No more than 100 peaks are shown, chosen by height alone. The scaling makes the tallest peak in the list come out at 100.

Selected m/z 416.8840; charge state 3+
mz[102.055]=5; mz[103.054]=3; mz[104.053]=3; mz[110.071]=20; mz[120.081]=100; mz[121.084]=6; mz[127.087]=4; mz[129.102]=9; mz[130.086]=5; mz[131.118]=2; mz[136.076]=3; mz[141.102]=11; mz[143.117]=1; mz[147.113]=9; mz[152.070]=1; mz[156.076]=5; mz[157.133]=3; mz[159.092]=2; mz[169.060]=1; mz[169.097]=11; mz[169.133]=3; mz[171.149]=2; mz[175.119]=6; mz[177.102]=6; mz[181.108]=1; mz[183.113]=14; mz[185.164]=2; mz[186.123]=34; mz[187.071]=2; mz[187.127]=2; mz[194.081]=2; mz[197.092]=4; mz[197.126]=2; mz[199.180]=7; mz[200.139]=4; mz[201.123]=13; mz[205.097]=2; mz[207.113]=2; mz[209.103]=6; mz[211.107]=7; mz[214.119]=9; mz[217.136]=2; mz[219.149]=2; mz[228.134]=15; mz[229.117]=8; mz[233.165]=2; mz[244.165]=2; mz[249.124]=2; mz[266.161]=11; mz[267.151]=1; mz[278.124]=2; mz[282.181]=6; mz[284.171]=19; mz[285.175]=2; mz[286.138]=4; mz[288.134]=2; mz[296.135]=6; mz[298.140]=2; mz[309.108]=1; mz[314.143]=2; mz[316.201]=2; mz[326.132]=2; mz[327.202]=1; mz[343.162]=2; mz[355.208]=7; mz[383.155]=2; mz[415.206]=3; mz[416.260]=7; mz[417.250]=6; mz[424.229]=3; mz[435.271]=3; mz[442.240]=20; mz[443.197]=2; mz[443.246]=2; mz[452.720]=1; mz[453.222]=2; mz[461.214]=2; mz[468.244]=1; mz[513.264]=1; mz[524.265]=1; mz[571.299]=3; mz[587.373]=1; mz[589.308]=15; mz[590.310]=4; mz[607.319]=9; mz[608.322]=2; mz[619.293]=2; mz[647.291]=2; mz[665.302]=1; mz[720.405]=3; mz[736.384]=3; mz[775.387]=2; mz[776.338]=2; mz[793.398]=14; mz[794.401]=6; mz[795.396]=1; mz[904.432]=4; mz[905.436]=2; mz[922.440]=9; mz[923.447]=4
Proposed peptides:
#1 LNVEGFFSAHK	99%
PTMs: none; Calculated monoisotopic mass: 1247.6299 Da; Precursor mass error: +0.2 ppm; Intensity explained: 70%; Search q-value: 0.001; Protein match: D-xylose 1-dehydrogenase (NADP(+), D-xylono-1,5-lactone-forming) (PCOR1329_LOCUS57407, A0ABN9VEW8); Position in protein: 278-288; Order taken from the database: L1-N2
Identified fragments: 102.055 = immonium E, 110.071 = immonium H, 120.081 = immonium F, 121.084 = immonium F isotope, 129.102 = y1-H2O+, 130.086 = y1-NH3+, 147.113 = y1+, 169.060 = internal EG-H2O, 177.102 = internal GF-CO, 181.108 = internal AH-CO, 186.123 = internal NV-CO, 187.071 = internal EG, 187.127 = internal NV-CO isotope, 200.139 = a2+, 201.123 = internal VE-CO, 205.097 = internal GF, 209.103 = internal AH, 211.107 = b2-NH3+, 214.119 = internal NV, 228.134 = b2+, 229.117 = internal VE, 266.161 = y2-H2O+, 278.124 = internal SAH-H2O, 284.171 = y2+, 285.175 = y2+ isotope, 286.138 = internal VEG, 296.135 = internal SAH, 327.202 = b3+, 343.162 = internal NVE, 355.208 = y3+, 424.229 = y4-H2O+, 442.240 = y4+, 443.246 = y4+ isotope, 452.720 = y8-H2O++, 513.264 = b5+, 571.299 = y5-H2O+, 589.308 = y5+, 590.310 = y5+ isotope, 775.387 = y7-H2O+, 793.398 = y7+, 794.401 = y7+ isotope, 904.432 = y8-H2O+, 905.436 = y8-H2O+ isotope, 922.440 = y8+, 923.447 = y8+ isotope

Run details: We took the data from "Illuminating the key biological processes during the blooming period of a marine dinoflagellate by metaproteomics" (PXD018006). Biological source: Prorocentrum donghaiense. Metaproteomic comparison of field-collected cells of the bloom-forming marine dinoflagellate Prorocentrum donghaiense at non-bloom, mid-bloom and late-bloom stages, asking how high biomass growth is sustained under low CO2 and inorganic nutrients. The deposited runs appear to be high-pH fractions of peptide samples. Sample details: material: cells (field phytoplankton); setting: coastal sea, dinoflagellate bloom area; extract: tryptic peptides, high-pH reversed-phase fraction. The peptides result from digestion with trypsin. MS2 spectra: HCD, acquired on Q Exactive HF.